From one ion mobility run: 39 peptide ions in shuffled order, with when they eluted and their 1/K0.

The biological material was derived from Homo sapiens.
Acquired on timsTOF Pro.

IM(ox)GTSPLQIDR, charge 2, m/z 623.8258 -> 1/K0 0.920, RT 42.9 min
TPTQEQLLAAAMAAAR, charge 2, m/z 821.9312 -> 1/K0 1.053, RT 76.4 min
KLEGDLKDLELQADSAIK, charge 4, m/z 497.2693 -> 1/K0 0.805, RT 61.4 min
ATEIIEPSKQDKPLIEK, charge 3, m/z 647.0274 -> 1/K0 0.964, RT 37.8 min
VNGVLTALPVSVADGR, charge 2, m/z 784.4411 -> 1/K0 1.032, RT 70.7 min
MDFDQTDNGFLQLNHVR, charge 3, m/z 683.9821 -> 1/K0 0.935, RT 67.3 min
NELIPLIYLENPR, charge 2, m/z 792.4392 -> 1/K0 1.037, RT 87.9 min
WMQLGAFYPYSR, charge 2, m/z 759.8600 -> 1/K0 1.032, RT 78.5 min
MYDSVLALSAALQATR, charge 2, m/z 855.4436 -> 1/K0 1.082, RT 87.2 min
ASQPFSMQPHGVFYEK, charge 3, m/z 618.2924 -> 1/K0 0.835, RT 52.7 min
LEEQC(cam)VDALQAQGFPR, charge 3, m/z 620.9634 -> 1/K0 0.893, RT 58.4 min
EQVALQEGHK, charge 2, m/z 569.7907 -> 1/K0 0.881, RT 16.0 min
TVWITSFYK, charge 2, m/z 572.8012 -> 1/K0 0.898, RT 68.7 min
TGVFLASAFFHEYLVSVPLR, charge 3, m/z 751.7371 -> 1/K0 0.997, RT 102.4 min
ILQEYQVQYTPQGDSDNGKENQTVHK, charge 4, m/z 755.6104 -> 1/K0 0.954, RT 40.0 min
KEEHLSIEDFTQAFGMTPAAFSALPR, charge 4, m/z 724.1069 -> 1/K0 0.914, RT 96.8 min
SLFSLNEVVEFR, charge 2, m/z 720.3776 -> 1/K0 0.995, RT 87.6 min
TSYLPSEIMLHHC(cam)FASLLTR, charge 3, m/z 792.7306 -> 1/K0 1.028, RT 80.5 min
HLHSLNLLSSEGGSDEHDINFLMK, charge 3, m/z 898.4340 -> 1/K0 0.990, RT 66.4 min
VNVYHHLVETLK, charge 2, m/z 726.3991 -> 1/K0 1.042, RT 40.5 min
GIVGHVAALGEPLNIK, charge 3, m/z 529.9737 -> 1/K0 0.862, RT 60.7 min
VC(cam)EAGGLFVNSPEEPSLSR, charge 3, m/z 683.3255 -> 1/K0 0.843, RT 62.9 min
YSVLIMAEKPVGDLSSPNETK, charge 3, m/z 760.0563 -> 1/K0 0.937, RT 65.2 min
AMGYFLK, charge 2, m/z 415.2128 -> 1/K0 0.776, RT 46.7 min
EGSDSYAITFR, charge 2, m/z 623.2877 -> 1/K0 0.916, RT 48.1 min
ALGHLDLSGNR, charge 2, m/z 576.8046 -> 1/K0 0.895, RT 34.3 min
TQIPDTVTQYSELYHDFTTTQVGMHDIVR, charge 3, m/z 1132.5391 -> 1/K0 1.259, RT 85.9 min
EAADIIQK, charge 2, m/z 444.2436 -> 1/K0 0.797, RT 26.2 min
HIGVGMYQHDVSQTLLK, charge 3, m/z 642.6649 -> 1/K0 0.900, RT 50.2 min
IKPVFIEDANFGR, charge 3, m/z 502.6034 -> 1/K0 0.801, RT 57.3 min
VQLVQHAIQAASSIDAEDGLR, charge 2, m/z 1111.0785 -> 1/K0 1.231, RT 69.7 min
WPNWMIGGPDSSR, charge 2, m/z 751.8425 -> 1/K0 1.000, RT 72.5 min
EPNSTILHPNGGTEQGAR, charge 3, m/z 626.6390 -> 1/K0 0.872, RT 28.8 min
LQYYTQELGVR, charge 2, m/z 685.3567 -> 1/K0 0.962, RT 51.0 min
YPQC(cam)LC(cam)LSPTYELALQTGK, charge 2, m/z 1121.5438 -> 1/K0 1.229, RT 76.8 min
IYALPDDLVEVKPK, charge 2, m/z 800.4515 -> 1/K0 1.105, RT 64.2 min
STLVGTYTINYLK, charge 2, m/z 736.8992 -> 1/K0 1.022, RT 67.0 min
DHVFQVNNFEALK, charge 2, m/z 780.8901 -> 1/K0 1.032, RT 58.3 min
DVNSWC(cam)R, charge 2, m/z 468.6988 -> 1/K0 0.788, RT 27.8 min